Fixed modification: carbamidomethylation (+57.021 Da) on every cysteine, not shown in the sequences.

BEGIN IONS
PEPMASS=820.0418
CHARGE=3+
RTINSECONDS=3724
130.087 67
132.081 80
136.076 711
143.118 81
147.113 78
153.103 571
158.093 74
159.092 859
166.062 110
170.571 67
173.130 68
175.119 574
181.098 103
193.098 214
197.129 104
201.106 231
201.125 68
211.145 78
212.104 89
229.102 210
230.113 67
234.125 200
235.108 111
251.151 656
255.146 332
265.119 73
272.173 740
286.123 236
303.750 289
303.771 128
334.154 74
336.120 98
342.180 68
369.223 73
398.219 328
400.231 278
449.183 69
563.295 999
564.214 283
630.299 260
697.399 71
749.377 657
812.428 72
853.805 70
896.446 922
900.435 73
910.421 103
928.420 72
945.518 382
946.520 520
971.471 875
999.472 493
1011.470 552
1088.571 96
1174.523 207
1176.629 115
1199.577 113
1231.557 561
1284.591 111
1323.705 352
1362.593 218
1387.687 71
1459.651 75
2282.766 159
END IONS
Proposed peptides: {"GTWERPGGSAPMGYDFWYQPR": 0.99}
Theoretical neutral mass: 2457.0960 Da | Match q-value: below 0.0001 | Protein: Methanethiol oxidase (SELENBP1, F7CI32) | Species: Equus caballus | Precursor neutral mass: 2457.104 Da
Peaks accounted for:
ion	m/z
y1 +R	175.119
y2 +P	272.173
y3 +Q	400.231
y4 +Y	563.295
y5 +W	749.377
y6 +F	896.446
y7 +D	1011.470
y8 +Y	1174.523
y9 +G	1231.557
y10 +M	1362.593
y11 +P	1459.651
b5	630.299
b9	928.420
b10 +A	999.472
b13 +PMG	1284.591
y1-NH3	158.093
y2-NH3	255.146
b9-H2O	910.421
a9	900.435
a10	971.471
int. PM-CO	201.106
int. PGG	212.104
int. PM	229.102
int. PMG	286.123
int. FW	334.154
int. GYD	336.120
int. DFW	449.183
int. PMGYD	564.214
imm. Y	136.076
imm. W	159.092

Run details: organism=Equus caballus. Sample details: material: dental pulp of cheek tooth; extract: guanidine hydrochloride extract. Digested with trypsin. Tandem mass spectra were obtained on Q Exactive HF.